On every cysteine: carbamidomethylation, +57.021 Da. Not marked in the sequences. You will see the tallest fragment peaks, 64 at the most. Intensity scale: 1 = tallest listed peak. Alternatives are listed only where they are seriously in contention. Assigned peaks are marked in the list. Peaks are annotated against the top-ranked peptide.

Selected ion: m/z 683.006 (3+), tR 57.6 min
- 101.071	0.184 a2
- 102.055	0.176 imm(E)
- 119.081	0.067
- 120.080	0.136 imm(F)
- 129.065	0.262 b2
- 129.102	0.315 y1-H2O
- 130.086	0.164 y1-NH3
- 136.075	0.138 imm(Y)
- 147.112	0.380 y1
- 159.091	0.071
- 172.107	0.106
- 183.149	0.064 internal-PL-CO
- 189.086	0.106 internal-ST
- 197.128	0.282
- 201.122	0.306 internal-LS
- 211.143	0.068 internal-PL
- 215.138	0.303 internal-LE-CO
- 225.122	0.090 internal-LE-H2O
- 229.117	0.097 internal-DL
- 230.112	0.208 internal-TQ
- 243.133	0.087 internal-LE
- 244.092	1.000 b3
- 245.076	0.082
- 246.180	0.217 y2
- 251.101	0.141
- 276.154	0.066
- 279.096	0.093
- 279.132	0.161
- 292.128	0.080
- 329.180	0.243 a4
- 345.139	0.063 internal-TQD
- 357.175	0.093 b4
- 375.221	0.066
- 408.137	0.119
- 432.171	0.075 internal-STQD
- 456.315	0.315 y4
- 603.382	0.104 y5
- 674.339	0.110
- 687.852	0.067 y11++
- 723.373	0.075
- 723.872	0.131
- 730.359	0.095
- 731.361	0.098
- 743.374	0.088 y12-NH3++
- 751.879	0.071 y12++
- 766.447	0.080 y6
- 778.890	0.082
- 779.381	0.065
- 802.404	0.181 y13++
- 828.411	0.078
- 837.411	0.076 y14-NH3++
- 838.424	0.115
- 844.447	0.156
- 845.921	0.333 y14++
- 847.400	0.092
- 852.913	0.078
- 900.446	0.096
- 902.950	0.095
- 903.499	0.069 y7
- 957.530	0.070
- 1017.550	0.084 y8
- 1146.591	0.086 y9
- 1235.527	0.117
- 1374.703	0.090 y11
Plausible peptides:
  AGDLSTQDLENHYFPLVK - 99%
Modified residues: none
Matched intensity: 69%
Cleavages seen: 14 of 17
Order not fixed by the main ion series: A1-G2, D8-L9, P15-L16

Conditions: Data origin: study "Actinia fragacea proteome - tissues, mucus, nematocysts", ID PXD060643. The sample was taken from Actinia fragacea. The sample: extract: SDT buffer protein extract, trypsin digest. Proteins were proteolysed with trypsin. Acquisition instrument: Q Exactive HF.